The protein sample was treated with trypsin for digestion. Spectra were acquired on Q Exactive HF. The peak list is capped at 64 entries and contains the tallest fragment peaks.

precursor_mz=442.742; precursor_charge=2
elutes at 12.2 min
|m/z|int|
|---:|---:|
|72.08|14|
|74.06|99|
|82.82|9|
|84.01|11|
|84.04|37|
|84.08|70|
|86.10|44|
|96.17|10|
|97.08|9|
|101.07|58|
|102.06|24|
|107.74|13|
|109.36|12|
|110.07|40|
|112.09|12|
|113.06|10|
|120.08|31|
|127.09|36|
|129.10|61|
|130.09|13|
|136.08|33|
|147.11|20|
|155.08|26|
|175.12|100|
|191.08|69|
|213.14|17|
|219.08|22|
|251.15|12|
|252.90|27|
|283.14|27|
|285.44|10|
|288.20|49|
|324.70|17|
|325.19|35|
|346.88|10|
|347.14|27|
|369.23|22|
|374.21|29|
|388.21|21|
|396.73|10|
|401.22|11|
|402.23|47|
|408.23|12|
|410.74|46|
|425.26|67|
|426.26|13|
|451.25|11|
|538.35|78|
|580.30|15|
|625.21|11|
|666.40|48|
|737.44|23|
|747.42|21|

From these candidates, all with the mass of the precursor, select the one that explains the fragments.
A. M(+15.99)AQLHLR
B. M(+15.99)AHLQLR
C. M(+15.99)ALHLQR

A = M(+15.99)AQLHLR.

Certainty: secure
Peak assignments: 175.12 (y1), 538.35 (y4), 191.08 (a2), 425.26 (y3), 101.07 (Imm-Q), 288.20 (y2), 666.40 (y5), 410.74 (precursor-CH4SO++), 86.10 (Imm-L/I), 110.07 (Imm-H), 84.04 (Imm-Q-NH3), 325.19 (y5-NH3++), 347.14 (b3), 283.14 (b3-CH4SO), 155.08 (b2-CH4SO), 737.44 (y6), 219.08 (b2), 369.23 (y6++), 112.09 (Imm-R-NH3), 408.23 (y3-NH3)